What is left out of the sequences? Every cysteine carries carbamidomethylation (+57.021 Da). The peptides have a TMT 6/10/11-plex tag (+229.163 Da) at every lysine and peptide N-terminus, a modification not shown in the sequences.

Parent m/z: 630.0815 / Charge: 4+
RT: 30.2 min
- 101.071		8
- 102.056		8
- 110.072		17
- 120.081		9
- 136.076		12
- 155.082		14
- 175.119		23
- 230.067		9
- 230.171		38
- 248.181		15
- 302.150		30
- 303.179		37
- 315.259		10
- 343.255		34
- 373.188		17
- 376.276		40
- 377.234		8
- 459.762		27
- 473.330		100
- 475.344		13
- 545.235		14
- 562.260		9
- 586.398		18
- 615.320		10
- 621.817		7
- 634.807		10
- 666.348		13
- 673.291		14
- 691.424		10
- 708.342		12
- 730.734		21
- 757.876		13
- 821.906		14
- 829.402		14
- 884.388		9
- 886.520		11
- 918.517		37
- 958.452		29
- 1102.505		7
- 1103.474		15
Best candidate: LTNSQGDGEHFVQPSSEVK (high)
Backbone bonds with an ion: 8 of 18
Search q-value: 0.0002
Taxon: Rattus norvegicus
Order taken from the database: T2-H10, P14-S15, S16-E17
Ion assignments: imm(Q) 101.071, imm(E) 102.056, imm(H) 110.072, imm(F) 120.081, whole tag 230.171, a1 315.259, b1 343.255, y1 376.276, y2 475.344, b10++ 634.807, y4 691.424, b11++ 708.342, b12++ 757.876, b13++ 821.906

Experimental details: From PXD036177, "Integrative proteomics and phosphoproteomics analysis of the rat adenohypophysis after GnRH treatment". This sample is of Rattus norvegicus origin. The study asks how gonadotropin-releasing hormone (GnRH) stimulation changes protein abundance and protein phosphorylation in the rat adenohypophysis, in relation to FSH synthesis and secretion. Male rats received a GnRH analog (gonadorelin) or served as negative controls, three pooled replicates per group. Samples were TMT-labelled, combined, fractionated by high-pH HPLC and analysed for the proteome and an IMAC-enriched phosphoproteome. Conditions of this sample: material: adenohypophysis; multiplexed conditions: negative control and GnRH (gonadorelin) treated. Digestion of the proteins employed trypsin. Instrument: Q Exactive HF (fragmentation by HCD).